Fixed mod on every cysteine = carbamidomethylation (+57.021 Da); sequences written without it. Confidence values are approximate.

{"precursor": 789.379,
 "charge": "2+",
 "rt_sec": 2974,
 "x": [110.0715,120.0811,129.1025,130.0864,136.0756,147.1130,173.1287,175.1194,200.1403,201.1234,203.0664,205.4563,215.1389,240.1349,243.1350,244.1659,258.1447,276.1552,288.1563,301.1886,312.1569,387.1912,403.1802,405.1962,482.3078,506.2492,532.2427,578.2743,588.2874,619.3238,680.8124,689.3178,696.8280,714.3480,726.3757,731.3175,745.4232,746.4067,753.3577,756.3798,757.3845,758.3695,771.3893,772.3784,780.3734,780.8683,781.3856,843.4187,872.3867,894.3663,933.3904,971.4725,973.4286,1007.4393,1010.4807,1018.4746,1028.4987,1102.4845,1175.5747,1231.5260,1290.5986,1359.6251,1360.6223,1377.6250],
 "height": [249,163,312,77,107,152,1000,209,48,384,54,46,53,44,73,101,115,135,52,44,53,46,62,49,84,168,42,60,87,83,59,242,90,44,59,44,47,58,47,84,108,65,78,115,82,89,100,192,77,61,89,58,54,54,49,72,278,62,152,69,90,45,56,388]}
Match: TVSDFGQSHLTEEK (confidence 0.99)
Bond coverage: 12 of 13 | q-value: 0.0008 | Neutral mass: 1576.743 Da
Matched peaks:
m/z 110.07: imm(H)
m/z 120.08: imm(F)
m/z 129.10: y1-H2O
m/z 130.09: y1-NH3
m/z 147.11: y1
m/z 173.13: a2
m/z 201.12: b2
m/z 203.07: internal-SD
m/z 215.14: internal-LT
m/z 258.14: y2-H2O
m/z 276.16: y2
m/z 288.16: b3
m/z 387.19: y3-H2O
m/z 403.18: b4
m/z 405.20: y3
m/z 506.25: y4
m/z 532.24: b5-H2O
m/z 578.27: b11-H2O 2+
m/z 588.29: y10 2+
m/z 619.32: y5
m/z 680.81: y12-NH3 2+
m/z 689.32: y12 2+
m/z 756.38: y6
m/z 780.37: parent-H2O 2+
m/z 780.87: parent-NH3 2+
m/z 843.42: y7
m/z 971.47: y8
m/z 1010.48: y9-H2O
m/z 1028.50: y9
m/z 1175.57: y10
m/z 1290.60: y11
m/z 1359.63: y12-H2O
m/z 1360.62: y12-NH3
m/z 1377.63: y12

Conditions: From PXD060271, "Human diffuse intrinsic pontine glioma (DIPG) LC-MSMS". Organism of origin: Homo sapiens. The digestion used trypsin. Instrument = Q Exactive HF; fragmentation = HCD.